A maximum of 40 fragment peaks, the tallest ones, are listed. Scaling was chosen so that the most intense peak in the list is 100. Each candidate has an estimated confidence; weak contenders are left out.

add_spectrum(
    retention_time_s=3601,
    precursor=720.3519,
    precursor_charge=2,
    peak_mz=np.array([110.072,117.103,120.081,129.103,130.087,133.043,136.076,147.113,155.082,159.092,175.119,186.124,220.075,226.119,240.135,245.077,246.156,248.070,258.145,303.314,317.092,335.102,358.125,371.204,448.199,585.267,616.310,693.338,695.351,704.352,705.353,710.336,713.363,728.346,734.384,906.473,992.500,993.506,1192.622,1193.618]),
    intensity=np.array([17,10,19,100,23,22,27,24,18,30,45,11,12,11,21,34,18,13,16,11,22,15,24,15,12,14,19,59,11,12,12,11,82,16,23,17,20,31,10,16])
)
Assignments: y1 +R 175.119; y6 705.353; y9 +SSL 992.500; y11 +SL 1192.622; b2 +C[Carbamidomethyl]S 248.070; b3 +S 335.102; b3-H2O 317.092; a1 133.043; a2 220.075
Interpretation: C[Carbamidomethyl]SSLSSLSQEVSR - highly likely, 90%
PTMs: carbamidomethylation on C1
Share of listed intensity explained: 19%
Bond coverage: 5 of 12
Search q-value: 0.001
Protein match: Isoform 2 of Protein transport protein Sec16A (Sec16a, E9QAT4-2)
Taxon: Mus musculus
Precursor neutral mass: 1438.689 Da
Stretches of unproven order: C1-S2, S5-L7, S8-S12

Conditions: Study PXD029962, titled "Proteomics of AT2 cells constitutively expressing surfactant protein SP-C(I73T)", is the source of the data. organism=Mus musculus. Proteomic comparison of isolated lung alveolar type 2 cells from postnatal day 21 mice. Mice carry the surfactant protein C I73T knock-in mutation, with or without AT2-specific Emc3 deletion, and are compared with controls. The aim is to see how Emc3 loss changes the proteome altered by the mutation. Sample details: strain: C57BL/6J; material: isolated lung alveolar type 2 cells; genotype: Sftpc I73T knock-in with Emc3 deletion in AT2 cells (I73T/CreERT;Emc3 flox/flox). Cleavage enzyme: trypsin. Fragmentation was carried out by HCD, with Q Exactive HF as the instrument.